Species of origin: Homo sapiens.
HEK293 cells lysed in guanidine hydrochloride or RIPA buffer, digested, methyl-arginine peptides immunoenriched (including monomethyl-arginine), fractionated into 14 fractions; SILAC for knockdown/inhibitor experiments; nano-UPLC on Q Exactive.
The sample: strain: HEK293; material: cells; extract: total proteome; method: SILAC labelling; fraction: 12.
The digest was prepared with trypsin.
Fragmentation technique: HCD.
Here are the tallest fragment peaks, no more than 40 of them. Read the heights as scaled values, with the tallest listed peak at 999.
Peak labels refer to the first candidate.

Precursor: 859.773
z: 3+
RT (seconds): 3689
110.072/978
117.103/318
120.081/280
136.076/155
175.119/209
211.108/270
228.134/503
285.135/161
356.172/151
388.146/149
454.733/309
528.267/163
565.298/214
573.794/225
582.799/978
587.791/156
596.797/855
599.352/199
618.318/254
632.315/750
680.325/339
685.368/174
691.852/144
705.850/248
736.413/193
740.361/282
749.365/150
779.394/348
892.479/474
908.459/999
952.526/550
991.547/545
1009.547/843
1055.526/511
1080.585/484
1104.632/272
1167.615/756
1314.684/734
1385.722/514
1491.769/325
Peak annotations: b8 = 908.46; imm. H = 110.07; b10 2+ = 596.80; y9 = 1009.55; y11 = 1167.62; b11 2+ = 632.32; y12 = 1314.68; y8 = 952.53; y13 = 1385.72; b9 = 1055.53; y10 = 1080.59; b8 2+ = 454.73; b13-H2O 2+ = 740.36; imm. F = 120.08; b12 2+ = 705.85; y1 = 175.12; b5 = 599.35; b6 = 736.41; y5 = 685.37; b9 2+ = 528.27; int. FH = 285.14; b10-H2O 2+ = 587.79; imm. Y = 136.08; int. FHA = 356.17; b13 2+ = 749.37
Proposed sequence: ERSLLHGDFHAFSAGPGLFSYIR, probability 98%
Modified residues: none
Elemental formula: C119H173N33O32
Monoisotopic mass: 2576.2924 Da
Matched intensity: 67%
Bonds covered: 12 of 22
Protein: Amino acid transporter heavy chain SLC3A2 (SLC3A2, P08195)
Precursor neutral mass: 2576.297 Da
Residues whose order the peaks leave open: E1-L5, G7-D8, P16-L18, F19-I22